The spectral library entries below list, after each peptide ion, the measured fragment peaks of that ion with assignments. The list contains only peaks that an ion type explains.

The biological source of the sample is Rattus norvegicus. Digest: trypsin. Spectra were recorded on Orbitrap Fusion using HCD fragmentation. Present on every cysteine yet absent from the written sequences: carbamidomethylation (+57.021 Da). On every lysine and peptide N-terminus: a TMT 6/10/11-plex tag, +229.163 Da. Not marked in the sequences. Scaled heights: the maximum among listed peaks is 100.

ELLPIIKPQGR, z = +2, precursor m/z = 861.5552
175.119 6 y1
230.170 48 cleaved tag
331.218 17 a1
359.213 50 b1
444.303 10 a2
457.252 13 y4
472.297 68 b2
557.387 10 a3
569.370 8 y8(2+)
585.382 48 b3
633.436 4 b7(2+)
681.488 12 int(PIIK)
795.521 8 b5
814.511 10 y5
852.553 5 precursor-H2O(2+)
853.043 18 precursor-NH3(2+)
927.597 8 y6
1040.680 4 y7
1120.705 15 y8-NH3
1137.731 100 y8
1250.815 17 y9
1363.899 13 y10
Conf.: almost certain

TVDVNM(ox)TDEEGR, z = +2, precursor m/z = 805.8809
158.092 19 y1-NH3
175.119 21 y1
215.114 10 y2-NH3
230.170 41 cleaved tag
232.140 48 y2
303.223 18 a1
331.218 34 b1
361.183 22 y3
402.292 11 a2
430.287 16 b2
472.215 8 y4-H2O
490.226 57 y4
545.314 100 b3
605.253 31 y5
616.387 11 a4
644.382 27 b4
706.300 9 y6
730.430 18 a5
758.425 26 b5
773.881 47 precursor-CH4SO(2+)
789.337 7 y7-CH4SO
841.462 7 b6-CH4SO
903.380 9 y8-CH4SO
1002.448 42 y9-CH4SO
1057.536 13 b8-CH4SO
1117.474 11 y10-CH4SO
1216.542 10 y11-CH4SO
Conf.: almost certain